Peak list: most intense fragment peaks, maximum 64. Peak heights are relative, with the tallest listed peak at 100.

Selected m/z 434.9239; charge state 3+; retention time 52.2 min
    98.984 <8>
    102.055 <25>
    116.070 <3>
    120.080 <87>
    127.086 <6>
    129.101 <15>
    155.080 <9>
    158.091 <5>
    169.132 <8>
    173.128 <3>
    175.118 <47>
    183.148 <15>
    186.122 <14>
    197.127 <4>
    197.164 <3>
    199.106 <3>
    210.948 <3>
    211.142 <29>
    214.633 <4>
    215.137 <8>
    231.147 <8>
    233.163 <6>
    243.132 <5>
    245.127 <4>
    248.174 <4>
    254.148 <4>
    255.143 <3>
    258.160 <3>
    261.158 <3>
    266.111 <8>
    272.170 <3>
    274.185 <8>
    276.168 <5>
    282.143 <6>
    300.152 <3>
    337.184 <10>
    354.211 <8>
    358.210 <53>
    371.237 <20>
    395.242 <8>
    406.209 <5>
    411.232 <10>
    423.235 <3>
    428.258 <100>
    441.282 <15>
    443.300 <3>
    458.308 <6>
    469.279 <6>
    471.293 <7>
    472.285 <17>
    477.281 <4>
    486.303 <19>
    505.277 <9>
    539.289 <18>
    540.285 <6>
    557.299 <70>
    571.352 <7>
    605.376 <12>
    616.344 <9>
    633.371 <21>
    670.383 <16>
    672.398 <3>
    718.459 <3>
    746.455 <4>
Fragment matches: 175.118 y1+; 274.185 y2+; 371.237 y3+; 186.122 y3++; 428.258 y4+; 214.633 y4++; 557.299 y5+; 670.383 y6+; 276.168 b2+; 486.303 b4+; 633.371 b5+; 746.455 b6+; 158.091 y1-NH3+; 354.211 y3-NH3+; 411.232 y4-NH3+; 539.289 y5-H2O+; 258.160 b2-H2O+; 469.279 b4-NH3+; 616.344 b5-NH3+; 248.174 a2+; 458.308 a4+; 605.376 a5+; 718.459 a6+; 127.086 GP-CO internal; 155.080 GP internal; 169.132 PV-CO internal; 183.148 PL-CO internal; 197.127 PV internal; 211.142 PL internal; 215.137 LE-CO internal; 233.163 LF-CO internal; 243.132 LE internal; 245.127 FP internal; 254.148 GPV internal; 261.158 LF internal; 282.143 LEG-H2O internal; 300.152 LEG internal; 358.210 FPL internal; 471.293 PLFL internal; 505.277 FPLF internal; 102.055 imm E; 120.080 imm F
Ranking:
#1 KFPLFLEGPVR (0.99)
PTMs: none; Molecular formula: C64H99N15O14; Precursor mass error: +0.2 ppm; Backbone bonds with an ion: 8 of 10; From protein: Uncharacterized protein (PHATRDRAFT_54686, B7G2A6); Protein's organism: Phaeodactylum tricornutum; Neutral mass: 1301.750 Da; Order taken from the database: K1-F2, P3-L4

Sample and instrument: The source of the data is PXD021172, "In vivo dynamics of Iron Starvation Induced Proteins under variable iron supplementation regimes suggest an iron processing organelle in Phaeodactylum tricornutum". Source species: Phaeodactylum tricornutum. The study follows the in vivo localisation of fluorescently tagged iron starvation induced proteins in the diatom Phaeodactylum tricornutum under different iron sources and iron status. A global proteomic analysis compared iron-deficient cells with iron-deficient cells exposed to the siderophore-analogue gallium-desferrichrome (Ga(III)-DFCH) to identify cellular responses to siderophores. Experimental condition: material: cells. The protein sample was treated with trypsin for digestion. Instrument = Q Exactive Plus.